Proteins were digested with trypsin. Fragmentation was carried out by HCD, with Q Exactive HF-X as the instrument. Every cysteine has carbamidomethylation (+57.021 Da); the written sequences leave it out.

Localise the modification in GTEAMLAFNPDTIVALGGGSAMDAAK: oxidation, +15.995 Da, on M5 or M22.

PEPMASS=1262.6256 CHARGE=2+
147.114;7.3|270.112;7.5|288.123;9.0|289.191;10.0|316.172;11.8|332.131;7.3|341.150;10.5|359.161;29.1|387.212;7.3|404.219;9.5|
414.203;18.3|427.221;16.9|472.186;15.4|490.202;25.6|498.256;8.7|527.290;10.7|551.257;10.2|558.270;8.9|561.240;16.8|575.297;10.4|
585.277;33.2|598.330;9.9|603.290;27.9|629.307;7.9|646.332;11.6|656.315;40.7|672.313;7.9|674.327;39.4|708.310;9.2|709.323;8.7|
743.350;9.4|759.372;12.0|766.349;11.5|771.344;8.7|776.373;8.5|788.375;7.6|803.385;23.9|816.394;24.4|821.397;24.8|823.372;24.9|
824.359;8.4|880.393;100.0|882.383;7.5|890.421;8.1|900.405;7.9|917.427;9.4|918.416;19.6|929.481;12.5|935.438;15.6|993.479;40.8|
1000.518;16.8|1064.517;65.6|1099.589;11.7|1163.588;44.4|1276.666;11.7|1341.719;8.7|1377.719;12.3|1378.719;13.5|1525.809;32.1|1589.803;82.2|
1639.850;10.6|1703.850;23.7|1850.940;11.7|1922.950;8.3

The peptide is GTEAMLAFNPDTIVALGGGSAM[+15.9949]DAAK, with the modification on M22. With the modification on M22 there is a fit to y10 at 880.393, y12 at 1064.517 and y17 at 1589.803; with it on M5 there is not.

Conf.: 99%
Peak labels: 147.11: y1; 270.11: b3-18; 288.12: b3; 289.19: y3; 316.17: AML internal; 332.13: EAM internal; 341.15: b4-18; 359.16: b4; 387.21: AMLA internal; 404.22: y4; 427.22: PDTI internal; 490.20: b5; 551.26: y5; 585.28: b6-18; 603.29: b6; 646.33: a7; 656.32: b7-18; 674.33: b7; 709.32: y7; 759.37: y9-64; 766.35: y8; 803.39: b8-18; 816.39: y10-64; 821.40: b8; 823.37: y9; 880.39: y10; 917.43: b9-18; 918.42: b9-17; 929.48: y11-64; 935.44: b9; 993.48: y11; 1000.52: y12-64; 1064.52: y12; 1099.59: y13-64; 1163.59: y13; 1276.67: y14; 1377.72: y15; 1378.72: y15 iso1; 1525.81: y17-64; 1589.80: y17; 1639.85: y18-64; 1703.85: y18